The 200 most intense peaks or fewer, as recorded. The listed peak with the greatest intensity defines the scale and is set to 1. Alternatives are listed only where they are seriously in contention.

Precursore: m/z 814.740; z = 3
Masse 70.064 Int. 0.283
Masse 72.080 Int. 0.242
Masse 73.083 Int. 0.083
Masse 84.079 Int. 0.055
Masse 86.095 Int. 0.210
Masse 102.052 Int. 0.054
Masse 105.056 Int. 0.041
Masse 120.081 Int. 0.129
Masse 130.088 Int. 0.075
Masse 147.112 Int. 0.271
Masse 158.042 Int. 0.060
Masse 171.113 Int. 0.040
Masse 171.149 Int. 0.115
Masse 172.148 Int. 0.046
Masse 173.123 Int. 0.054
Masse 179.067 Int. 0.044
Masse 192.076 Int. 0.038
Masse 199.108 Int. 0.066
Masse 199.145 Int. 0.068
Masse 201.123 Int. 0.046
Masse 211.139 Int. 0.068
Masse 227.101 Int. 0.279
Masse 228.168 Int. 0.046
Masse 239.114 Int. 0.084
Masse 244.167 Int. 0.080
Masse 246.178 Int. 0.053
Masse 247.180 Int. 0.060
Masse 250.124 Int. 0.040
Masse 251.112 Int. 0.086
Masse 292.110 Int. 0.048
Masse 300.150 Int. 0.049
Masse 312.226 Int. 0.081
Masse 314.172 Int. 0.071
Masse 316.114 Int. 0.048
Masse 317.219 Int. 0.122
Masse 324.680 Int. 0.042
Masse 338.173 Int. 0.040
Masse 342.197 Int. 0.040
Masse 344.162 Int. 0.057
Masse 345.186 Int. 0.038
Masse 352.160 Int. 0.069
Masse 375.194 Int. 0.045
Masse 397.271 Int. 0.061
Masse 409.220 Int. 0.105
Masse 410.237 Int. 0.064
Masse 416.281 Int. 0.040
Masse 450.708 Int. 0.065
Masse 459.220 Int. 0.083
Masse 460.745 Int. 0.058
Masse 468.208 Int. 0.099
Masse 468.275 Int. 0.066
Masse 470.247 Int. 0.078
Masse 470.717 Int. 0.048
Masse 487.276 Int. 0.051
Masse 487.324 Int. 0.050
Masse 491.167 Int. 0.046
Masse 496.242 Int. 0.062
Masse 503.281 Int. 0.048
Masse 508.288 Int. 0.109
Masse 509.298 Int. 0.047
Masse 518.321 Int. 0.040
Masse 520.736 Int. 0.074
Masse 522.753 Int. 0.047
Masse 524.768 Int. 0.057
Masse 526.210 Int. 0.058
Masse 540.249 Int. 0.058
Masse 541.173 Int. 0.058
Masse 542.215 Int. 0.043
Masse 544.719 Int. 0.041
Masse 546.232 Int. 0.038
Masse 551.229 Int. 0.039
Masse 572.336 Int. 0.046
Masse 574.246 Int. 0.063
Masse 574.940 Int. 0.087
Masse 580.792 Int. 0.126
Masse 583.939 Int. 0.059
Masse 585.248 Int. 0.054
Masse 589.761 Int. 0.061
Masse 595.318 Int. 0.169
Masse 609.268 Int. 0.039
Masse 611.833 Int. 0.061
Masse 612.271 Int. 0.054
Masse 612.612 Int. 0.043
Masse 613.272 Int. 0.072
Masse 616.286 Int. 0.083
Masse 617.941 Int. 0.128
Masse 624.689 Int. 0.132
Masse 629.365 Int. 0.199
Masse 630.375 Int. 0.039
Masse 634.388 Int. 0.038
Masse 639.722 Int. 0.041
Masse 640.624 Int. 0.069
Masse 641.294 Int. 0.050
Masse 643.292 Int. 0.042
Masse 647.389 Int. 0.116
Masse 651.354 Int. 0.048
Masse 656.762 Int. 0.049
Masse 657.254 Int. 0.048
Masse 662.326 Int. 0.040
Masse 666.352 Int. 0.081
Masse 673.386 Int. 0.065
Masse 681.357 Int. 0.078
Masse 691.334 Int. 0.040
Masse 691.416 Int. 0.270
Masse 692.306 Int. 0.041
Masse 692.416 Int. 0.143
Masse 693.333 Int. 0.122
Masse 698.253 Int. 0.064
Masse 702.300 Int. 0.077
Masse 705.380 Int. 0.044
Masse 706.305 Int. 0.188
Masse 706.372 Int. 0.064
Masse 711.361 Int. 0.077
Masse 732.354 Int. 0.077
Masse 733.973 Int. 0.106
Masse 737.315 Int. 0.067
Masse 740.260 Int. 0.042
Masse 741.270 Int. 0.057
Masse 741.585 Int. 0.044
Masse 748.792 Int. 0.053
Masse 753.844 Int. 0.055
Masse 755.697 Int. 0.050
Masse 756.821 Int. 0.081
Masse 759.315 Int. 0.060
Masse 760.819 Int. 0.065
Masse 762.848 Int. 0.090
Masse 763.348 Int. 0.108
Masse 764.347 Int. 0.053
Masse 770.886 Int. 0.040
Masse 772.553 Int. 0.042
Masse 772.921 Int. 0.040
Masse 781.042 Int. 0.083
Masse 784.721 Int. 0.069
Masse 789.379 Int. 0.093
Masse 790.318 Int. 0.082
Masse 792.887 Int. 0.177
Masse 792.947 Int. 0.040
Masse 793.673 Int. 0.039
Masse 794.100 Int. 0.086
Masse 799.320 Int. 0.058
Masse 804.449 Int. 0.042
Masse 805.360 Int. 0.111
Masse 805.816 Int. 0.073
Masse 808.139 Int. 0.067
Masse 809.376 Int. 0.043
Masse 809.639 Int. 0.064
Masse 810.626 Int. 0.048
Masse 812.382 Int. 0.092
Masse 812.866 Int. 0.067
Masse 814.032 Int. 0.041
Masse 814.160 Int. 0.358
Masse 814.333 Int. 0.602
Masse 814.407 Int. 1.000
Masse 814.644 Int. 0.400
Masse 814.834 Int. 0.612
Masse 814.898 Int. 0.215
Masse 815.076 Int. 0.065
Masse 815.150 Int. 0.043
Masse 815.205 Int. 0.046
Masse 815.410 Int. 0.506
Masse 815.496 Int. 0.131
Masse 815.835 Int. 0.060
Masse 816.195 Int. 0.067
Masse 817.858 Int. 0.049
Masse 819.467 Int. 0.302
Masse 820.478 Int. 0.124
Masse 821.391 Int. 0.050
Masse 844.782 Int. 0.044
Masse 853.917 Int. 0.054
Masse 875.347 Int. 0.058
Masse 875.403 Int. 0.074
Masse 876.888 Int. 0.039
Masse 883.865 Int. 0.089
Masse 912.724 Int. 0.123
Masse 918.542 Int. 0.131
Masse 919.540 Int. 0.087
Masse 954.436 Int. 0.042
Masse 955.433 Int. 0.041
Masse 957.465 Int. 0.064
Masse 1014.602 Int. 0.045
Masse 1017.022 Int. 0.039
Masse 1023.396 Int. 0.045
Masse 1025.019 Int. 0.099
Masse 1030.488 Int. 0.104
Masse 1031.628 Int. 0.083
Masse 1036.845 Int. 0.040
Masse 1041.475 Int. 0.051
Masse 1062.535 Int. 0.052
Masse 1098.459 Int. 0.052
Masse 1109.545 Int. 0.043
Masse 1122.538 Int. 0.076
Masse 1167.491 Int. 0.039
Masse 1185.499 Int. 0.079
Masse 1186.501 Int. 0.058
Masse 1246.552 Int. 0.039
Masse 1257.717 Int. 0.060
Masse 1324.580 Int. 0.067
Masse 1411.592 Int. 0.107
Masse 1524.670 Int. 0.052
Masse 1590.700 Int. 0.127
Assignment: VVGLHMC(+57.02)GEDSPEIVQGFAVAVK (prob. 90%)
Modified residues: carbamidomethylation on C7 | Share of listed intensity explained: 24% | Bond coverage: 13 of 22 | Observed mass: 2441.198 Da | Order not fixed by the main ion series: G3-D10, P12-E13
Fragment ions:
y1	147.11
y2	246.18
y3	317.22
y4	416.28
y5	487.32
y5(2+)	244.17
y6	634.39
y7	691.42
y8	819.47
y8(2+)	410.24
y9	918.54
y10	1031.63
y12	1257.72
y12(2+)	629.37
y21(2+)	1122.54
b2	199.15
b10	1098.46
b11	1185.50
b13	1411.59
b13(2+)	706.31
b14	1524.67
b14(2+)	762.85
b15(2+)	812.38
y1-NH3	130.09
y10-NH3	1014.60
y11-NH3(2+)	572.34
b11-H2O	1167.49
b14-H2O(2+)	753.84
a2	171.15
a3	228.17
imm(P)	70.06
imm(V)	72.08
imm(L/I)	86.10
imm(F)	120.08
y7 13C	692.42
b14(2+) 13C	763.35
y9 13C	919.54
b11 13C	1186.50

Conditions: Organism: Morus alba. Sample details: material: suspension culture cells; extract: total protein, phenol extraction, tryptic digest; time: 48 h. The proteins had been digested by trypsin. Acquisition details: instrument 6550 iFunnel Q-TOF LC/MS, fragmentation CID.